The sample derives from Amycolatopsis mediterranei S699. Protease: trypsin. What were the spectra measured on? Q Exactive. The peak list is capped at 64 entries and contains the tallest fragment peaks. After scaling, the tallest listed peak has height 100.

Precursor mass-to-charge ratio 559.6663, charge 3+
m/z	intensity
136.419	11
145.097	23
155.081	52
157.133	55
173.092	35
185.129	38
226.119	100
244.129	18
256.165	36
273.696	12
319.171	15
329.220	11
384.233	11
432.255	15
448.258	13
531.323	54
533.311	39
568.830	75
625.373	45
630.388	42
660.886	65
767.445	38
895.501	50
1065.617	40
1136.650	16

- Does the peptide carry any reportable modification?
  No, none.

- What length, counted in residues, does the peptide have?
  It contains 18 residues.

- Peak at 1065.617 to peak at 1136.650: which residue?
  Difference 71.033, in line with alanine (A) (residue mass 71.037).

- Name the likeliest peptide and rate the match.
  ATAIALAGLGAHVVLSGR - very high

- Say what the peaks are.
  a2+ (145.10), b2-H2O+ (155.08), internal-AI-CO (157.13), b2+ (173.09), internal-AI (185.13), b3-H2O+ (226.12), b3+ (244.13), internal-AIA (256.17), y3+ (319.17), y7++ (384.23), y4+ (432.26), y9++ (448.26), y5+ (531.32), y11++ (533.31), y12++ (568.83), y13++ (625.37), y6+ (630.39), y14++ (660.89), y7+ (767.45), y9+ (895.50), y11+ (1065.62), y12+ (1136.65)

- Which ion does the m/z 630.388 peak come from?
  For m/z 630.388, the assignment is y6+: the last 6 residues (VVLSGR), charge 1+.

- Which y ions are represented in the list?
  y3, y4, y5, y6, y7, y9, y11, y12, y13 and y14.

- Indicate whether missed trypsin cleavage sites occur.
  Missed cleavages: none.

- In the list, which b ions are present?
  b2 and b3.